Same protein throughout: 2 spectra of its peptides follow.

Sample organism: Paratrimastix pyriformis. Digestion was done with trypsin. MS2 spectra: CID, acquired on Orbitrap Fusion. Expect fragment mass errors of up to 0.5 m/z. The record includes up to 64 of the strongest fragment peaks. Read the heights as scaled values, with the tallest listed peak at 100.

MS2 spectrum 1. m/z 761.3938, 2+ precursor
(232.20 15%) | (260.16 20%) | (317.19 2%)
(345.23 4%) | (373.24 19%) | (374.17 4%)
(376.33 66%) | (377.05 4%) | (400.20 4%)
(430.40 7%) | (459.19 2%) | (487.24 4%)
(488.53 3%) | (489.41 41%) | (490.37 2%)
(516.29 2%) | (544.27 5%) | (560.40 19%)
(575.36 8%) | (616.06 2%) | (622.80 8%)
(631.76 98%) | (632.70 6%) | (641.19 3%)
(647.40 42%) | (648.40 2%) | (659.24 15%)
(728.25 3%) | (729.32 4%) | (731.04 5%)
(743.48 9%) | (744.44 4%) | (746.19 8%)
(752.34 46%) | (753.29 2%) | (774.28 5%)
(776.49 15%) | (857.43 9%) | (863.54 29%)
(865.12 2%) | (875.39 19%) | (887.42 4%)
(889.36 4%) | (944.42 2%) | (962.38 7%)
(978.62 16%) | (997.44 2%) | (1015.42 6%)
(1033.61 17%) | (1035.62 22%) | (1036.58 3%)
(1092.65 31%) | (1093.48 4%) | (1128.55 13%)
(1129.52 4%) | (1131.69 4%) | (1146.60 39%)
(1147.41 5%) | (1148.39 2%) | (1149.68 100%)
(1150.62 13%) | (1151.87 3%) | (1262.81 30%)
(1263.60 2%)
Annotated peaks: 1149.68 is y10; 631.76 is y11(2+); 376.33 is y1; 752.34 is precursor-H2O(2+); 647.40 is y4; 489.41 is y2; 1146.60 is b12; 1092.65 is y9; 1262.81 is y11; 863.54 is y6; 1035.62 is y8; 260.16 is b2; 373.24 is b3; 560.40 is y3; 875.39 is b9; 1033.61 is b11; 978.62 is y7; 232.20 is a2; 659.24 is b7; 776.49 is y5; 1150.62 is y10 iso1; 1128.55 is b12-H2O; 857.43 is b9-H2O; 575.36 is y10(2+); 962.38 is b10; 430.40 is b4; 1015.42 is b11-H2O; 544.27 is b6; 1147.41 is b12 iso1; 1093.48 is y9 iso1; 374.17 is b3 iso1; 487.24 is b5; 345.23 is a3; 1129.52 is b12-H2O iso1; 1131.69 is y10-H2O; 1036.58 is y8 iso1; 944.42 is b10-H2O; 648.40 is y4 iso1; 490.37 is y2 iso1; 516.29 is a6
Plausible peptides:
* C(+57.02)VIGGGDSESAIK(+229.16) (prob. 99%)

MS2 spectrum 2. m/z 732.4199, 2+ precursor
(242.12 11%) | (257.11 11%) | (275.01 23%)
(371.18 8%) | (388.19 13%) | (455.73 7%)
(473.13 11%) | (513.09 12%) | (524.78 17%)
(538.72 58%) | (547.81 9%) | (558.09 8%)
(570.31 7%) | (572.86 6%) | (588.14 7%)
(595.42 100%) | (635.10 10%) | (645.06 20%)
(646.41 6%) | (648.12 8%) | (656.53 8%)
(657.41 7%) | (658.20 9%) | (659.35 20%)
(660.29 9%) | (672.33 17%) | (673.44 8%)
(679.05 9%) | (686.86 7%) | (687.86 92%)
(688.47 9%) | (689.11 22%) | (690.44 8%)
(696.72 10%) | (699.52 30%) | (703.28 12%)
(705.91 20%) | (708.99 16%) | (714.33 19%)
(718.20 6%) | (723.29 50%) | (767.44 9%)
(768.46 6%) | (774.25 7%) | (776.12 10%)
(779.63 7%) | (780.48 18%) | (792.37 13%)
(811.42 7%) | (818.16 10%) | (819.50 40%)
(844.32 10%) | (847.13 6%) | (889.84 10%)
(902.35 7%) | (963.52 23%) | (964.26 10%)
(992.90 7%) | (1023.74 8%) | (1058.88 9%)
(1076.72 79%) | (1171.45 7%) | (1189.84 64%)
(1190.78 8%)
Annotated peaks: 1076.72 is b8; 1189.84 is b9; 723.29 is precursor-H2O(2+); 819.50 is b5; 963.52 is b7; 275.01 is y3; 672.33 is b4; 792.37 is y8; 388.19 is y4; 257.11 is y3-H2O; 558.09 is y6; 1190.78 is b9 iso1; 673.44 is b4 iso1; 371.18 is y4-NH3; 774.25 is y8-H2O
Plausible peptides:
* (+229.16)-TVELFSGIIQGA (prob. 99%)

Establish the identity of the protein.
Phosphoglycerate kinase (PGK, A0SNX2).

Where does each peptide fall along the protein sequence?
TVELFSGIIQGA (303-314), CVIGGGDSESAIK (352-364).

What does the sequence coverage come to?
25/401 residues (6%).